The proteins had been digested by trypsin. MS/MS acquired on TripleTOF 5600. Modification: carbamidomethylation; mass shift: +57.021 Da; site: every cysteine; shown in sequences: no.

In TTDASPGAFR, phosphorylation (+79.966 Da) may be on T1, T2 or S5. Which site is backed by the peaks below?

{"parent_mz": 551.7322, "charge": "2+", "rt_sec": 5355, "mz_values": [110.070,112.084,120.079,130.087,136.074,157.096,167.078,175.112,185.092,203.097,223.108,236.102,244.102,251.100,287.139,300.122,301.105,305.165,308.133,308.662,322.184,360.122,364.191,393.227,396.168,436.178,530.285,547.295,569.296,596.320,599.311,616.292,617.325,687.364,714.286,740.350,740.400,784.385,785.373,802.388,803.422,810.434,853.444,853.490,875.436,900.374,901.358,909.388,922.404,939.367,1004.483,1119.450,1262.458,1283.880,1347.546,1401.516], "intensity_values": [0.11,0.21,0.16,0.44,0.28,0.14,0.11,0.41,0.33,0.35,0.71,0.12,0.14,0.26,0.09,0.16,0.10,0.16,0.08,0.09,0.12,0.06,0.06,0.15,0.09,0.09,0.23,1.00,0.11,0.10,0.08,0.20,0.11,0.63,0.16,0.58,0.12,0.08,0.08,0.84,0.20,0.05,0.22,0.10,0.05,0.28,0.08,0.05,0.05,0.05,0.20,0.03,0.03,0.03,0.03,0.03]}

Ion evidence (y6 at 714.286 and y8 at 900.374) fits S5, not T2. Fits S5, not T1: y6 at 714.286 and y8 at 900.374. S5 is the modified position, so the peptide reads TTDAS(+79.97)PGAFR.

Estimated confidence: secure, 99%
Fragment matches:
y2 +FR	322.184
y3 +A	393.227
y5 +PG	547.295
y6 +S(+79.97)	714.286
y8 +DA	900.374
y2-17	305.165
y6-98^2	308.662
y7-98	687.364
y8-98	802.388
b2-18	185.092
b3-18	300.122
imm. F	120.079